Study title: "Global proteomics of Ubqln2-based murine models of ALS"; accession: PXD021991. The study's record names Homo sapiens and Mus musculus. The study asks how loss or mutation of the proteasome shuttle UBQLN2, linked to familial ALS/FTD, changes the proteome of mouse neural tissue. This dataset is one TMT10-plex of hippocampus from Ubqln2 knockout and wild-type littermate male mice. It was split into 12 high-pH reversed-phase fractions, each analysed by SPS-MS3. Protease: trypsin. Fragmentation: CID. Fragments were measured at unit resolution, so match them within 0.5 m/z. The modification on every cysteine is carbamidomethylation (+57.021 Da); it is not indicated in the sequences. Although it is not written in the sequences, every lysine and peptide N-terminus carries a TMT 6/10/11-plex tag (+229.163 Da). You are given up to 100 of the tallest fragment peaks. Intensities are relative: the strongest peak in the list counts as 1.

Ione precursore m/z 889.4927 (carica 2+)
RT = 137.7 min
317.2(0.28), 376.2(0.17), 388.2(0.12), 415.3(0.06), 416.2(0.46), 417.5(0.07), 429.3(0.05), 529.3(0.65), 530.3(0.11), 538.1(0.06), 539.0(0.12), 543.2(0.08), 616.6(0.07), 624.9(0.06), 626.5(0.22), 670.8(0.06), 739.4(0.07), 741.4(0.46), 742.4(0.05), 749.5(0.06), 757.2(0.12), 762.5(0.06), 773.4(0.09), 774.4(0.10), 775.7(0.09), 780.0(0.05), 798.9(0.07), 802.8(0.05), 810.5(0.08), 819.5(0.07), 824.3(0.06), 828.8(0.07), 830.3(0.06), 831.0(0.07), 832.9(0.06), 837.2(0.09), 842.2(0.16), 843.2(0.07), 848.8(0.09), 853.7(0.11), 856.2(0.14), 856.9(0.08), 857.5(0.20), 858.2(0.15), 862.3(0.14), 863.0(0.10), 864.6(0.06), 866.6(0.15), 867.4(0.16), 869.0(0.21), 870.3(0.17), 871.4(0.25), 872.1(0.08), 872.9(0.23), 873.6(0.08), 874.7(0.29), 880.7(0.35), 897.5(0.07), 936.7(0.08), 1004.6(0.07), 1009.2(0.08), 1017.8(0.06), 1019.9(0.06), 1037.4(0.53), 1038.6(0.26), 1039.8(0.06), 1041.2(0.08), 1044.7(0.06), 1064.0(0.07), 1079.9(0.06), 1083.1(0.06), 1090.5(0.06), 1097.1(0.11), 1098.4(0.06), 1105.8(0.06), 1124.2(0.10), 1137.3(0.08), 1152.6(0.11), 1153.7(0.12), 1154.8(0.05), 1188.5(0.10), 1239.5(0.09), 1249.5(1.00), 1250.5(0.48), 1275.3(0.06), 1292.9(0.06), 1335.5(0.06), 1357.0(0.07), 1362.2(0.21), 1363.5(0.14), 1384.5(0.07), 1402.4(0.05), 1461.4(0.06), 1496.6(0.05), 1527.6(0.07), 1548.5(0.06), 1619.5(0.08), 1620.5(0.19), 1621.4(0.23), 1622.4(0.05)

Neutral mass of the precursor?
The value is 1776.971 Da, the product of (m/z − 1.00728) and 2.

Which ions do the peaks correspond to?
376.2: y1 | 773.4: y4 | 1037.4: y6 | 1249.5: y8 | 317.2: b1 | 416.2: b2 | 529.3: b3 | 741.4: b5 | 842.2: b6 | 1239.5: b9 | 824.3: b6-H2O | 388.2: a2 | 626.5: b4 or y3 | 1152.6: y7 or b8 | 880.7: prec-H2O++ | 530.3: b3 13C | 742.4: b5 13C | 843.2: b6 13C | 1038.6: y6 13C | 1250.5: y8 13C

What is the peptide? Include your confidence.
{"SVLPDTYFSYK": "confident"}

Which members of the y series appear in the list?
y1, y4, y6 and y8.

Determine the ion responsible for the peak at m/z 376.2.
It is y1 at m/z 376.2: the last residue (K), charge 1+.